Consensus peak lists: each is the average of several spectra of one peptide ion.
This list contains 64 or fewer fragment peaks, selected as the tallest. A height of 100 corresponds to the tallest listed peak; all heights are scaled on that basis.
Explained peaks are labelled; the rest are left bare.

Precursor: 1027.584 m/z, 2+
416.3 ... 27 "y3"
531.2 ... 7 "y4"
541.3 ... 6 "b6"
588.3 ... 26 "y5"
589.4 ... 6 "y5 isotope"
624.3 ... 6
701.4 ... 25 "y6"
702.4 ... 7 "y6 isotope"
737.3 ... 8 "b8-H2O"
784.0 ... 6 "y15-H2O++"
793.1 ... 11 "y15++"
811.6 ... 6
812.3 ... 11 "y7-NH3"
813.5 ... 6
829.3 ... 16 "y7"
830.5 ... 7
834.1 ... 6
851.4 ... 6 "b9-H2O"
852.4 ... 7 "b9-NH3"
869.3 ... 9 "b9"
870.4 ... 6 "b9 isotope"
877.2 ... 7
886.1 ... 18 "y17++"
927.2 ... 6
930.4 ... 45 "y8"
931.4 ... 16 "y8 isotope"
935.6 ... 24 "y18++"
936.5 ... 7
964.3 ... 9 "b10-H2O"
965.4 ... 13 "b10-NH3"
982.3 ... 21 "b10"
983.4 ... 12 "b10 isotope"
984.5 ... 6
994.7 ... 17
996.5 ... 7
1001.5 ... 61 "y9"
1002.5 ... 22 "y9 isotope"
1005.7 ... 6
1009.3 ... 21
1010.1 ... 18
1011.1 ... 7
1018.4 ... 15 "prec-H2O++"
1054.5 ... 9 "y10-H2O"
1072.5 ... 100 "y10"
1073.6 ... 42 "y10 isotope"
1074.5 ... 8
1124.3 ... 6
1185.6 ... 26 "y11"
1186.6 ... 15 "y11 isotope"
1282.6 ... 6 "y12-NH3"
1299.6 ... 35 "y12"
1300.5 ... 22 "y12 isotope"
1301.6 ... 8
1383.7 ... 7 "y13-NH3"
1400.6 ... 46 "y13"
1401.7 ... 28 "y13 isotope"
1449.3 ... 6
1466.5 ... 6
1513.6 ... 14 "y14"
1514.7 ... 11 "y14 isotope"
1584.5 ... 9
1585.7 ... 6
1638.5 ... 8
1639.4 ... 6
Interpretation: LAVGEALTNIAATQIGDIKR - 99%
Modified residues: none
Bonds covered: 15 of 19
Protein match: Phosphoribosylformylglycinamidine synthase (purL, P15254)
Position in protein: 714-733
Taxon: Escherichia coli
Order not fixed by the main ion series: L1-A2, G4-E5, I18-R20

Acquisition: The sample was obtained from Escherichia coli. The technique used to fragment the peptides was CID. Fragments were measured at unit resolution, so match them within 0.5 m/z.